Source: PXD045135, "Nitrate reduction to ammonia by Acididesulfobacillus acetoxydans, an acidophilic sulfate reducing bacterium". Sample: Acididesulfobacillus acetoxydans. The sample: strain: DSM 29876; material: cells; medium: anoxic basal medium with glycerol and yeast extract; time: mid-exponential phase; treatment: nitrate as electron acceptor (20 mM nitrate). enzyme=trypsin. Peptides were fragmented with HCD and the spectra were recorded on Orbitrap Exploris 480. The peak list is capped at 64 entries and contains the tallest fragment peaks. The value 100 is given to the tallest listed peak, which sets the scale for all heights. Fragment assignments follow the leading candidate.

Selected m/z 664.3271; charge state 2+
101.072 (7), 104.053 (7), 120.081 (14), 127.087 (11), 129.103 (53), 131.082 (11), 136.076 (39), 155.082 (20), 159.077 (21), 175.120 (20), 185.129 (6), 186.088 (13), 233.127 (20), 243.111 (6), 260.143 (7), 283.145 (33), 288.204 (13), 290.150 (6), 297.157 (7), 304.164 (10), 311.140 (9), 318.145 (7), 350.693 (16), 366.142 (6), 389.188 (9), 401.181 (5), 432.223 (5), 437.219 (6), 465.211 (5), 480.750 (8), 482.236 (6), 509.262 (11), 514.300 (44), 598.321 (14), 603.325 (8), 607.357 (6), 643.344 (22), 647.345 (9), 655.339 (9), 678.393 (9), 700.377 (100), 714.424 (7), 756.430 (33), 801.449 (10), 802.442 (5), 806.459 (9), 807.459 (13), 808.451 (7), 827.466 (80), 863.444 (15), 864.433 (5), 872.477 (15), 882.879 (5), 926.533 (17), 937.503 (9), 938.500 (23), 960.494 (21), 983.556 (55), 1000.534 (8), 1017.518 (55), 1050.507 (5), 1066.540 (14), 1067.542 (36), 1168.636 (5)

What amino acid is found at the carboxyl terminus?
Arginine, symbol R.

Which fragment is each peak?
175.12 -> y1; 603.33 -> y6; 700.38 -> y7; 350.69 -> y7++; 863.44 -> y8; 432.22 -> y8++; 960.49 -> y9; 480.75 -> y9++; 1017.52 -> y10; 509.26 -> y10++; 311.14 -> b2; 465.21 -> b4; 283.15 -> a2; 437.22 -> a4; 318.15 -> int GPY; 120.08 -> Imm-F; 136.08 -> Imm-Y

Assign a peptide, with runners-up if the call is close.
YFGPYPNATAAR, 99%
Probably co-isolated: SAGQGVALEPELR/2 at m/z 663.86, with 159.08 -> b2; 288.20 -> y2; 401.18 -> b5; 514.30 -> y4; 643.34 -> y5; 756.43 -> y6; 827.47 -> y7; 926.53 -> y8; 983.56 -> y9; 1168.64 -> y11